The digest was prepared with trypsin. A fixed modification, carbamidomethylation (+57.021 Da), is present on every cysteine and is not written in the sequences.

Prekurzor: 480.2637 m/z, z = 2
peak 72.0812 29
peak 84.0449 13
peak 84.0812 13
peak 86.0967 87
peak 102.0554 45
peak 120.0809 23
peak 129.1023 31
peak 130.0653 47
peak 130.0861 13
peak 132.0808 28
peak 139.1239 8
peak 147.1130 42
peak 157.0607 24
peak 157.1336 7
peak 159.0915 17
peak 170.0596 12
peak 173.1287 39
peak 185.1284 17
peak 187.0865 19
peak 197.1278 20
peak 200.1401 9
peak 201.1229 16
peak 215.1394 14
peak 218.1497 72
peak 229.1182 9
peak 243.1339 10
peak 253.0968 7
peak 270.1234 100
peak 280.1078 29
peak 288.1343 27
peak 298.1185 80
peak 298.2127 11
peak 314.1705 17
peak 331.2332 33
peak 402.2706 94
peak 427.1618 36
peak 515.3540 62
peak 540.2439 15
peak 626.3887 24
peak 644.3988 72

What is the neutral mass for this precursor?
Result 958.513 Da; calc: (m/z − 1.00728) × 2.

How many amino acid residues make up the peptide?
The peptide is 8 residues long.

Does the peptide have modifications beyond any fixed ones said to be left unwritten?
No reportable modification.

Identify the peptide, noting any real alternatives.
EWEIALAK (very strong, 99%)

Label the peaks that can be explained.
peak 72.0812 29 [none]
peak 84.0449 13 [Imm-E-H2O]
peak 84.0812 13 [Imm-K-NH3]
peak 86.0967 87 [Imm-L/I]
peak 102.0554 45 [a1]
peak 120.0809 23 [none]
peak 129.1023 31 [y1-H2O]
peak 130.0653 47 [none]
peak 130.0861 13 [y1-NH3]
peak 132.0808 28 [none]
peak 139.1239 8 [none]
peak 147.1130 42 [y1]
peak 157.0607 24 [none]
peak 157.1336 7 [internal IA-CO]
peak 159.0915 17 [Imm-W]
peak 170.0596 12 [none]
peak 173.1287 39 [none]
peak 185.1284 17 [internal IA]
peak 187.0865 19 [none]
peak 197.1278 20 [none]
peak 200.1401 9 [y2-H2O]
peak 201.1229 16 [y2-NH3]
peak 215.1394 14 [internal EI-CO]
peak 218.1497 72 [y2]
peak 229.1182 9 [none]
peak 243.1339 10 [internal EI]
peak 253.0968 7 [none]
peak 270.1234 100 [none]
peak 280.1078 29 [none]
peak 288.1343 27 [a2]
peak 298.1185 80 [b2-H2O]
peak 298.2127 11 [internal IAL]
peak 314.1705 17 [internal EIA]
peak 331.2332 33 [y3]
peak 402.2706 94 [y4]
peak 427.1618 36 [b3-H2O]
peak 515.3540 62 [y5]
peak 540.2439 15 [b4-H2O]
peak 626.3887 24 [y6-H2O]
peak 644.3988 72 [y6]

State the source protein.
Pre-mRNA-splicing factor 18 (SMACR_02268, A0A8S8ZFM8), residues 268 to 275.

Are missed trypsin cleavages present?
None were missed.